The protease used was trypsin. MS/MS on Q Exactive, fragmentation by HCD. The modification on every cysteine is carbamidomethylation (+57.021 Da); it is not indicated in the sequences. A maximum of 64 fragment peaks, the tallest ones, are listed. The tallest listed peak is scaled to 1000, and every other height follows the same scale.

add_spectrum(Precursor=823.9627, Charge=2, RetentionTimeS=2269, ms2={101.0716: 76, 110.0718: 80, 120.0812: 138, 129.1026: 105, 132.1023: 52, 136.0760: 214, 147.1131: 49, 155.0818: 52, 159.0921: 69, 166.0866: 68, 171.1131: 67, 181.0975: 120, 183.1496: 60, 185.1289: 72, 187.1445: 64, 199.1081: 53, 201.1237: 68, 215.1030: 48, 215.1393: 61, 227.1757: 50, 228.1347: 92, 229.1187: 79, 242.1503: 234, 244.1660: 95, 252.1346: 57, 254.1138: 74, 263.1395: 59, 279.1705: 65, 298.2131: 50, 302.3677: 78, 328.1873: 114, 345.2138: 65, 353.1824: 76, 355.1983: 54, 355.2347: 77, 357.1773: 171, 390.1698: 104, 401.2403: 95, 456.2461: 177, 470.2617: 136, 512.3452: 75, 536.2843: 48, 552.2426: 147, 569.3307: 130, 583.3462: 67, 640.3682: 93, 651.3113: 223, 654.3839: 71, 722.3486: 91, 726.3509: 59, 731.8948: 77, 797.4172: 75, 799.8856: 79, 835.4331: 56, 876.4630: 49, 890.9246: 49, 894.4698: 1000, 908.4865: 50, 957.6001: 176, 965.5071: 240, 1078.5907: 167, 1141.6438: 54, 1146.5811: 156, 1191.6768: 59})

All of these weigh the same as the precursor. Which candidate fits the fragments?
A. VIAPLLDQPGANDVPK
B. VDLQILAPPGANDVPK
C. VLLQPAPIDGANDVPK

B fits best. Count the b and y ions that match: 3 for A, 11 for B and 2 for C.

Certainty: 99%
What each peak is:
- 101.07: Q immonium
- 129.10: y1-H2O
- 147.11: y1
- 215.10: b2
- 244.17: y2
- 252.13: int. PPG
- 298.21: int. ILA
- 328.19: b3
- 355.23: int. LQI
- 357.18: int. DLQ
- 456.25: b4
- 470.26: int. DLQI
- 552.24: int. PPGAND
- 569.33: b5
- 797.42: y8
- 876.46: y9-H2O
- 894.47: y9
- 965.51: y10
- 1078.59: y11
- 1191.68: y12